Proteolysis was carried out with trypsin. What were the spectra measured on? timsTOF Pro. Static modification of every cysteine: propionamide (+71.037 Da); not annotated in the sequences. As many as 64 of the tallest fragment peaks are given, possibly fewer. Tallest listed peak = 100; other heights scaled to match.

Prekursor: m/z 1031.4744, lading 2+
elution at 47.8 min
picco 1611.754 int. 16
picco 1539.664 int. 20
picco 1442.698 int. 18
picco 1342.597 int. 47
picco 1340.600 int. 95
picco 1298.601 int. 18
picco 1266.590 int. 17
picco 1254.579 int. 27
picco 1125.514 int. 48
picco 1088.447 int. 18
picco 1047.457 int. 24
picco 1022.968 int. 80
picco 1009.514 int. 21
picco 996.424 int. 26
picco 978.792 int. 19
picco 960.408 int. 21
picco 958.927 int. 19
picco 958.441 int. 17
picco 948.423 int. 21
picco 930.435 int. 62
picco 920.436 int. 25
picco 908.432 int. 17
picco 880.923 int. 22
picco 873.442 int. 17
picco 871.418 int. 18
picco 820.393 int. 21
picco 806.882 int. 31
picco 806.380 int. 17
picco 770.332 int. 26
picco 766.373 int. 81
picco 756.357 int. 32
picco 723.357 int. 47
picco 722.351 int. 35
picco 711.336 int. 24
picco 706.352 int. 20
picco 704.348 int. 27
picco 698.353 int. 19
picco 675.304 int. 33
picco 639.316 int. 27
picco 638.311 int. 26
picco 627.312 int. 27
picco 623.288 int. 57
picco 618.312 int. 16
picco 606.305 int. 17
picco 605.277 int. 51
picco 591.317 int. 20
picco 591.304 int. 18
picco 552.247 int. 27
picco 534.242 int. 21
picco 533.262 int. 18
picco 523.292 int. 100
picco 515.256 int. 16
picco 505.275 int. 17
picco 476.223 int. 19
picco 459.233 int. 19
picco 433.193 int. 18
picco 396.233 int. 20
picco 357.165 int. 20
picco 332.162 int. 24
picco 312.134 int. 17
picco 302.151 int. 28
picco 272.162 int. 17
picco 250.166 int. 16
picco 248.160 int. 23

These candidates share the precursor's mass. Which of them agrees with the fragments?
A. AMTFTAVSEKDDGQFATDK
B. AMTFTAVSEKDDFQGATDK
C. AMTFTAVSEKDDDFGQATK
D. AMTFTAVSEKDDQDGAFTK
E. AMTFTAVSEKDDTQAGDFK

D
b and y ions with a match: 10 for A, 10 for B, 11 for C, 15 for D and 10 for E.

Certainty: 0.99
Interpreted peaks: 248.160 -> y2 | 272.162 -> int(TAV) | 433.193 -> b4-H2O | 505.275 -> y5-H2O | 523.292 -> y5 | 534.242 -> b5-H2O | 552.247 -> b5 | 605.277 -> b6-H2O | 623.288 -> b6 | 638.311 -> y6 | 704.348 -> b7-H2O | 711.336 -> y13-H2O 2+ | 722.351 -> b7 | 766.373 -> y7 | 770.332 -> b14 2+ | 806.380 -> y15 2+ | 806.882 -> y15 2+ isotope | 920.436 -> b9-H2O | 930.435 -> y17 2+ | 958.441 -> b18 2+ | 996.424 -> y9 | 1022.968 -> precursor-NH3 2+ | 1340.600 -> y12 | 1539.664 -> b14 | 1611.754 -> y15